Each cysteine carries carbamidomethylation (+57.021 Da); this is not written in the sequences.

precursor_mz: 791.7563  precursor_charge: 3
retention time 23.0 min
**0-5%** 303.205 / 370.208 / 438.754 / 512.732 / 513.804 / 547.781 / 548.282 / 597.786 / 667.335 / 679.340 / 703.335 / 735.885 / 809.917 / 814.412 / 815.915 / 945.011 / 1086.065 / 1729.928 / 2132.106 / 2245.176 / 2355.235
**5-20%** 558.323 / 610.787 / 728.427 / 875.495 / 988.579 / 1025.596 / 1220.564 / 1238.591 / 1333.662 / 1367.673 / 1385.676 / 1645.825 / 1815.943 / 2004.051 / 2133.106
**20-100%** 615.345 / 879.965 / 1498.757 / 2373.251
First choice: AGLQDENRPIGSFLFLGPTGVGK
Probability correct: 99%
PTMs: none; Share of listed intensity explained: 79%; Bonds covered: 11 of 22; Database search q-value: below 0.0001
Identified fragments:
303.205 y3
558.323 y6
615.345 y7
728.427 y8
875.495 y9
988.579 y10
945.011 y18^2+
2004.051 y19
2132.106 y20
2245.176 y21
370.208 b4
547.781 b10^2+
1385.676 b13
1498.757 b14
1645.825 b15
879.965 b16^2+
1815.943 b17
1367.673 b13-H2O
814.412 b15-H2O^2+
2373.251 precursor
548.282 b10^2+ isotope
2133.106 y20 isotope

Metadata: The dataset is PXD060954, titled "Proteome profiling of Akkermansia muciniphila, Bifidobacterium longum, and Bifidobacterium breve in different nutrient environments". The analysed material came from Akkermansia muciniphila ATCC BAA-835. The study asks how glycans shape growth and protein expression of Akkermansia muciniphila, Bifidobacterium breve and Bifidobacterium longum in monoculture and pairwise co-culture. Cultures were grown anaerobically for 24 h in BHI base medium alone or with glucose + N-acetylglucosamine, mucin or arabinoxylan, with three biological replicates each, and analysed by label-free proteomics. The sample: strain: ATCC BAA-835; treatment: monoculture; medium: BHI base medium; material: cell pellet; time: 24 h. Proteins were subjected to digestion with trypsin. Data acquired on timsTOF Pro.